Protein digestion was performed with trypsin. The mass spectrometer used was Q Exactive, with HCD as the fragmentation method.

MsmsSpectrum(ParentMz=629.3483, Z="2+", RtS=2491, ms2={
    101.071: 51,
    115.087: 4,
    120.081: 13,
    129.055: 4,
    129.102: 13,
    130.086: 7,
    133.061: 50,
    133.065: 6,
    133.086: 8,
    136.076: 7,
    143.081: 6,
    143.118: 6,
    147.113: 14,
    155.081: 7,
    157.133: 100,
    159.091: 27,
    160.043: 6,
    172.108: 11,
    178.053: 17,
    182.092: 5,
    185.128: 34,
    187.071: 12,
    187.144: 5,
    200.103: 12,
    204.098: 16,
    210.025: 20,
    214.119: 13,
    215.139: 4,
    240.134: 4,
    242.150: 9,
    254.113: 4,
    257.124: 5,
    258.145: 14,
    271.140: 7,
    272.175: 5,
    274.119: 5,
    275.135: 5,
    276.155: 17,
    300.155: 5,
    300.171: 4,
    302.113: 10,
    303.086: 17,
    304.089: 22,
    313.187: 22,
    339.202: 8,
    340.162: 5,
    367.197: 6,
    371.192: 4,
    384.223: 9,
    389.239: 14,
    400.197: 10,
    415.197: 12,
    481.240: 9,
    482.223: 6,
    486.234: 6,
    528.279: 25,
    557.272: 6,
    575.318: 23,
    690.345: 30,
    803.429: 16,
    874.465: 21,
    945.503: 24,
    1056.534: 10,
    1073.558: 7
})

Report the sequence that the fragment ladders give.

The precursor appears at m/z 629.3483 with charge 2+; its neutral mass is 1256.682 Da.

y fragments, read from the C-terminus, starting with one water and one proton (19.018):
y1 147.113: +128.095 = K
y2 276.155: +129.042 = E
y3 389.239: +113.084 = L/I
y4 575.318: +186.079 = W
y5 690.345: +115.027 = D
y6 803.429: +113.084 = L/I
y7 874.465: +71.036 = A
y8 945.503: +71.038 = A
y9 1073.558: +128.055 = Q
Going from the last y ion to the whole peptide (MH+): 184.13 = a gap that could be A + L/I

From the N-terminus, the b series, with one proton (1.007) as its origin:
b2 185.128: +184.121 = a gap that could be A + L/I
b3 313.187: +128.059 = Q
b4 384.223: +71.036 = A

Putting the steps together: (184.121 Da)QAALDWLEK. This is not a full sequence. Leu and Ile weigh the same, so both are written L.

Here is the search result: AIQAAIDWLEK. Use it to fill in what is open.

184.121 Da is AI, whose residues add up to 184.121.
Peptide mass: 1256.676 Da (calculated).

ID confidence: 90%
Ions assigned: y1+ at 147.113, y2+ at 276.155, y3+ at 389.239, y4+ at 575.318, y5+ at 690.345, y6+ at 803.429, y7+ at 874.465, y8+ at 945.503, y9+ at 1073.558, b2+ at 185.128, b3+ at 313.187, b4+ at 384.223, y1-H2O+ at 129.102, y1-NH3+ at 130.086, y2-H2O+ at 258.145, y9-NH3+ at 1056.534, y9-H2O++ at 528.279, b4-NH3+ at 367.197, a2+ at 157.133, int. AA-CO at 115.087, int. AA at 143.081, int. QA-CO at 172.108, int. QA at 200.103, int. IQ at 242.150, int. QAA at 271.140, int. WL-CO at 272.175, int. DW-CO at 274.119, int. AID at 300.155, int. WL at 300.171, int. DW at 302.113, int. AAID at 371.192, int. IDW at 415.197, int. AIDW at 486.234, Imm-Q at 101.071, Imm-W at 159.091